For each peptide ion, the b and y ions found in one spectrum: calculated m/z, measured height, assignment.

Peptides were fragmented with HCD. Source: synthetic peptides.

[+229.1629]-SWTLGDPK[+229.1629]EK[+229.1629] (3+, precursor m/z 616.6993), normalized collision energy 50
add_peak(317.202, 1.00) "b1"
add_peak(376.276, 0.48) "y1"
add_peak(431.792, 0.02) "y3^2+"
add_peak(480.318, 0.32) "y4^2+"
add_peak(503.282, 0.42) "b2"
add_peak(505.318, 0.35) "y2"
add_peak(604.329, 0.37) "b3"
add_peak(717.413, 0.09) "b4"
add_peak(774.435, 0.10) "b5"
add_peak(862.576, 0.02) "y3"
add_peak(889.462, 0.24) "b6"
add_peak(959.629, 0.10) "y4"

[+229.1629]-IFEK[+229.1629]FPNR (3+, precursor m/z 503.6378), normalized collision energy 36
add_peak(175.119, 0.88) "y1"
add_peak(289.162, 0.02) "y2"
add_peak(343.254, 0.36) "b1"
add_peak(386.215, 0.23) "y3"
add_peak(445.774, 0.27) "y5^2+"
add_peak(488.815, 1.00) "b4^2+"
add_peak(490.323, 0.20) "b2"
add_peak(510.295, 0.08) "y6^2+"
add_peak(533.283, 0.14) "y4"
add_peak(562.349, 0.92) "b5^2+"
add_peak(583.830, 0.52) "y7^2+"
add_peak(610.876, 0.04) "b6^2+"
add_peak(619.365, 0.27) "b3"
add_peak(667.897, 0.70) "b7^2+"
add_peak(890.541, 0.02) "y5"
add_peak(976.623, 0.02) "b4"
add_peak(1019.584, 0.03) "y6"
add_peak(1166.652, 0.08) "y7"

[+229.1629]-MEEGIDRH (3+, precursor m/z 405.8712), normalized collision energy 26
add_peak(156.077, 0.20) "y1"
add_peak(156.593, 0.07) "y2^2+"
add_peak(270.648, 0.10) "y4^2+"
add_peak(299.159, 0.25) "y5^2+"
add_peak(312.178, 0.18) "y2"
add_peak(361.211, 0.36) "b1"
add_peak(427.205, 1.00) "y3"
add_peak(428.201, 0.12) "y7^2+"
add_peak(490.253, 0.96) "b2"
add_peak(530.768, 0.27) "b7^2+"
add_peak(540.289, 0.22) "y4"
add_peak(597.310, 0.40) "y5"
add_peak(619.296, 0.31) "b3"
add_peak(676.317, 0.87) "b4"
add_peak(726.353, 0.07) "y6"
add_peak(904.428, 0.09) "b6"

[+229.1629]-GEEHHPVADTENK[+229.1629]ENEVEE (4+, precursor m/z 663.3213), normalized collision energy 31
add_peak(148.060, 0.17) "y1"
add_peak(277.103, 0.14) "y2"
add_peak(376.171, 0.05) "y3"
add_peak(410.201, 0.21) "b5^2+"
add_peak(434.881, 0.01) "b10^3+"
add_peak(458.727, 0.02) "b6^2+"
add_peak(477.895, 0.01) "b11^3+"
add_peak(508.262, 0.09) "b7^2+"
add_peak(515.909, 0.02) "b12^3+"
add_peak(543.780, 0.06) "b8^2+"
add_peak(545.277, 0.05) "b3"
add_peak(601.294, 0.12) "b9^2+"
add_peak(634.995, 0.26) "b13^3+"
add_peak(651.817, 0.05) "b10^2+"
add_peak(678.009, 0.27) "b14^3+"
add_peak(682.336, 0.14) "b4"
add_peak(716.024, 0.22) "b15^3+"
add_peak(716.339, 0.33) "b11^2+"
add_peak(759.038, 1.00) "b16^3+"
add_peak(773.360, 0.02) "b12^2+"
add_peak(792.061, 0.50) "b17^3+"
add_peak(819.395, 0.12) "b5"
add_peak(835.075, 0.19) "b18^3+"

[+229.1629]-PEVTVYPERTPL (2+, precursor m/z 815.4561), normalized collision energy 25
add_peak(456.266, 0.50) "b2"
add_peak(555.334, 0.50) "b3"
add_peak(650.859, 1.00) "b9^2+"
add_peak(701.382, 1.00) "b10^2+"
add_peak(712.399, 0.50) "y6"
add_peak(755.450, 0.50) "b5"
add_peak(875.462, 0.50) "y7"
add_peak(918.513, 0.50) "b6"

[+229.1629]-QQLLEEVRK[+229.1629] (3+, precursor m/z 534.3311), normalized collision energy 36
add_peak(266.692, 0.02) "y2^2+"
add_peak(316.226, 1.00) "y3^2+"
add_peak(358.229, 0.20) "b1"
add_peak(376.276, 0.35) "y1"
add_peak(380.748, 0.29) "y4^2+"
add_peak(445.269, 0.02) "y5^2+"
add_peak(486.287, 0.39) "b2"
add_peak(501.811, 0.05) "y6^2+"
add_peak(532.377, 0.02) "y2"
add_peak(558.353, 0.07) "y7^2+"
add_peak(599.371, 0.41) "b3"
add_peak(613.359, 0.08) "b8^2+"
add_peak(631.445, 0.04) "y3"
add_peak(712.456, 0.24) "b4"
add_peak(760.488, 0.02) "y4"
add_peak(841.498, 0.31) "b5"
add_peak(889.530, 0.05) "y5"
add_peak(970.541, 0.35) "b6"
add_peak(1002.615, 0.06) "y6"
add_peak(1069.609, 0.04) "b7"
add_peak(1115.699, 0.04) "y7"
add_peak(1225.710, 0.02) "b8"
add_peak(1243.757, 0.02) "y8"

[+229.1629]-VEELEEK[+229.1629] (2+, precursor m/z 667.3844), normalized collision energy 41
add_peak(329.239, 0.66) "b1"
add_peak(376.276, 0.90) "y1"
add_peak(458.281, 0.74) "b2"
add_peak(505.318, 0.59) "y2"
add_peak(587.324, 1.00) "b3"
add_peak(700.408, 0.55) "b4"
add_peak(747.445, 0.41) "y4"
add_peak(829.450, 0.61) "b5"
add_peak(876.488, 0.21) "y5"
add_peak(958.493, 0.34) "b6"
add_peak(1005.530, 0.44) "y6"

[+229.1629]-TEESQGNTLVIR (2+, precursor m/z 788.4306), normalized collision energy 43
add_peak(175.119, 1.00) "y1"
add_peak(288.203, 0.18) "y2"
add_peak(331.218, 0.27) "b1"
add_peak(387.271, 0.11) "y3"
add_peak(460.260, 0.34) "b2"
add_peak(500.355, 0.10) "y4"
add_peak(589.303, 0.39) "b3"
add_peak(601.403, 0.07) "y5"
add_peak(676.335, 0.22) "b4"
add_peak(715.446, 0.02) "y6"
add_peak(772.468, 0.08) "y7"
add_peak(804.394, 0.18) "b5"
add_peak(861.415, 0.21) "b6"
add_peak(900.526, 0.04) "y8"
add_peak(975.458, 0.20) "b7"
add_peak(987.558, 0.12) "y9"
add_peak(1076.506, 0.12) "b8"
add_peak(1116.601, 0.07) "y10"
add_peak(1189.590, 0.03) "b9"
add_peak(1245.643, 0.05) "y11"
add_peak(1288.658, 0.01) "b10"
add_peak(1401.742, 0.04) "b11"

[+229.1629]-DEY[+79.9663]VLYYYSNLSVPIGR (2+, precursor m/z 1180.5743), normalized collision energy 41
add_peak(175.119, 0.49) "y1"
add_peak(232.140, 0.18) "y2"
add_peak(345.197, 1.00) "b1"
add_peak(442.277, 0.88) "y4"
add_peak(474.240, 0.75) "b2"
add_peak(541.346, 0.19) "y5"
add_peak(717.269, 0.91) "b3"
add_peak(741.462, 0.16) "y7"
add_peak(816.338, 0.63) "b4"
add_peak(855.505, 0.11) "y8"
add_peak(929.422, 0.62) "b5"
add_peak(942.537, 0.14) "y9"
add_peak(1092.485, 0.37) "b6"
add_peak(1255.549, 0.16) "b7"
add_peak(1268.663, 0.27) "y11"
add_peak(1431.727, 0.16) "y12"
add_peak(1544.811, 0.12) "y13"

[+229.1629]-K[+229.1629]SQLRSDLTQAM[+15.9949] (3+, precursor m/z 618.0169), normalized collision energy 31
add_peak(166.053, 0.96) "y1"
add_peak(237.090, 0.73) "y2"
add_peak(294.218, 0.04) "b1^2+"
add_peak(337.734, 0.02) "b2^2+"
add_peak(365.149, 0.04) "y3"
add_peak(401.763, 0.02) "b3^2+"
add_peak(458.305, 0.02) "b4^2+"
add_peak(466.197, 0.03) "y4"
add_peak(536.356, 0.03) "b5^2+"
add_peak(579.281, 0.02) "y5"
add_peak(579.872, 0.02) "b6^2+"
add_peak(587.428, 0.01) "b1"
add_peak(637.385, 0.47) "b7^2+"
add_peak(693.927, 0.14) "b8^2+"
add_peak(744.451, 0.36) "b9^2+"
add_peak(808.480, 1.00) "b10^2+"
add_peak(843.999, 0.49) "b11^2+"

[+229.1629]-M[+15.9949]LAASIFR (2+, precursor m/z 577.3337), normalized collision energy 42
add_peak(175.119, 1.00) "y1"
add_peak(322.187, 0.10) "y2"
add_peak(377.206, 0.09) "b1"
add_peak(435.271, 0.09) "y3"
add_peak(490.290, 0.06) "b2"
add_peak(522.303, 0.08) "y4"
add_peak(561.327, 0.06) "b3"
add_peak(593.341, 0.13) "y5"
add_peak(632.364, 0.07) "b4"
add_peak(664.378, 0.33) "y6"
add_peak(719.396, 0.18) "b5"
add_peak(777.462, 0.27) "y7"
add_peak(832.480, 0.03) "b6"